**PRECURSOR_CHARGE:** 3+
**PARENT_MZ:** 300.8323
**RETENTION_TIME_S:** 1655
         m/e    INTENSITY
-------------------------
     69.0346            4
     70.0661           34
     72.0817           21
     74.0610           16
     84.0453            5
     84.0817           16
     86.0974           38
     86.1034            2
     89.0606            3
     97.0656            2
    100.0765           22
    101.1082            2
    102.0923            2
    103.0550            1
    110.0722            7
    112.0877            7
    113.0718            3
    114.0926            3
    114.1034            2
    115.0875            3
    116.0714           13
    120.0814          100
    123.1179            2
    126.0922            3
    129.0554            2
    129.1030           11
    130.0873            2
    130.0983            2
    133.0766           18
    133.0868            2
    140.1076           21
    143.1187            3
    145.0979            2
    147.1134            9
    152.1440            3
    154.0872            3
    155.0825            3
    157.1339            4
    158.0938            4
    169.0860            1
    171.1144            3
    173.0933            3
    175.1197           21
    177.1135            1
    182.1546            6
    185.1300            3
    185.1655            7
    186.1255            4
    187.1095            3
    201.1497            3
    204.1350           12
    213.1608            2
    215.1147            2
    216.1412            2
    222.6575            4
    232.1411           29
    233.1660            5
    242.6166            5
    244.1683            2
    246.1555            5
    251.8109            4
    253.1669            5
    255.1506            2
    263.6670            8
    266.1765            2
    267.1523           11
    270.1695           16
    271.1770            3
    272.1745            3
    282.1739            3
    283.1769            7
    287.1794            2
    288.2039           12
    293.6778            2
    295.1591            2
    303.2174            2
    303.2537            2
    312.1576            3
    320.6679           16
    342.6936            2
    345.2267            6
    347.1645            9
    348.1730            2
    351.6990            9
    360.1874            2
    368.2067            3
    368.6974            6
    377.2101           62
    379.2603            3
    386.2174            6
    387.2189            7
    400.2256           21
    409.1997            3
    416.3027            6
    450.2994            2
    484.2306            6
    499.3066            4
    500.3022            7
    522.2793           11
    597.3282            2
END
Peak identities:
ion	m/z
y1	175.1197
y2	232.1411
y3	347.1645
y4	484.2306
y4++	242.6166
y5++	320.6679
y6++	377.2101
y6+++	251.8109
y1-NH3	158.0938
y2-NH3	215.1147
y5-NH3++	312.1576
y6-H2O++	368.2067
y6-NH3++	368.6974
a2	233.1660
p-NH3+++	295.1591
LRHD internal	522.2793
imm L/I	86.0974
imm H	110.0722
imm R-NH3	112.0877
imm F	120.0814
Hits:
1. FLRHDGR: almost certain
Modified residues: none; Formula: C39H61N15O10; Calculated monoisotopic mass: 899.4726 Da; Error: +2.8 ppm; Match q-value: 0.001; Protein: Fascin (FSCN1, Q16658); Protein's organism: Homo sapiens; Measured neutral mass: 899.475 Da

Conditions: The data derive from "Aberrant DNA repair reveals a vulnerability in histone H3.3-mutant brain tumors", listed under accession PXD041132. Taxon: Homo sapiens. Conditions of this sample: strain: U2OS; material: cells (histone gel bands from total extract). Cleaved with trypsin. Mass spectrometer: Q Exactive HF. Fragmentation method: HCD.